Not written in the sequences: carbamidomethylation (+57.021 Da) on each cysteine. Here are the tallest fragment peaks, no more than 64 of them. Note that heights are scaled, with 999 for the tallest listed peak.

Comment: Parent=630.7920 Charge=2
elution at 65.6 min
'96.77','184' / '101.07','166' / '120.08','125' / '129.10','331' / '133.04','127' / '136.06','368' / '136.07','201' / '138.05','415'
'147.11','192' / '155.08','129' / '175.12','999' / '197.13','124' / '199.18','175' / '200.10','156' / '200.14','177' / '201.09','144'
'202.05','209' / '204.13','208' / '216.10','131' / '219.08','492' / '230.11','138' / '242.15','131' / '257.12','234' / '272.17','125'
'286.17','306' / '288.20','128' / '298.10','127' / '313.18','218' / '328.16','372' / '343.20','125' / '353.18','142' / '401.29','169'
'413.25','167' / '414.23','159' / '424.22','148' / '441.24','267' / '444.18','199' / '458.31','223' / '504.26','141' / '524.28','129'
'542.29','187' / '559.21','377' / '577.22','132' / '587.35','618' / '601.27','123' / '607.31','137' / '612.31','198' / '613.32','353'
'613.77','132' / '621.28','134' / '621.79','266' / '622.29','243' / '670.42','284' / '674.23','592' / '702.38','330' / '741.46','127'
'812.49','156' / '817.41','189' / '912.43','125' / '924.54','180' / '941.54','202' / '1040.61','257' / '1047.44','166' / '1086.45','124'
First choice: GRDDDN(deam)EAVIR
Certainty: confident, 99%
PTMs: deamidation on N6
Formula: C49H81N17O22
Calculated mass: 1259.5742 Da
Matched intensity: 26%
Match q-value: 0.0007
Precursor neutral mass: 1259.569 Da
Order not shown by the fragments: G1-D4, A8-V9
Fragment annotation:
* 175.12 = y1
* 288.20 = y2
* 444.18 = b4
* 458.31 = y4
* 559.21 = b5
* 587.35 = y5
* 674.23 = b6
* 702.38 = y6
* 817.41 = y7

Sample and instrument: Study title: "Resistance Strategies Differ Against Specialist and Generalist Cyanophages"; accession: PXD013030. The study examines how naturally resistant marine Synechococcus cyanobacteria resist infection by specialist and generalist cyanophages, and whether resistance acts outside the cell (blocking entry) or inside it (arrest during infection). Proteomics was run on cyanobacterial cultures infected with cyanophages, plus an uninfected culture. Conditions of this sample: organism: Synechococcus; treatment: cyanophage infection. Protease for the digest: trypsin. Tandem mass spectra were obtained on Q Exactive by means of HCD fragmentation.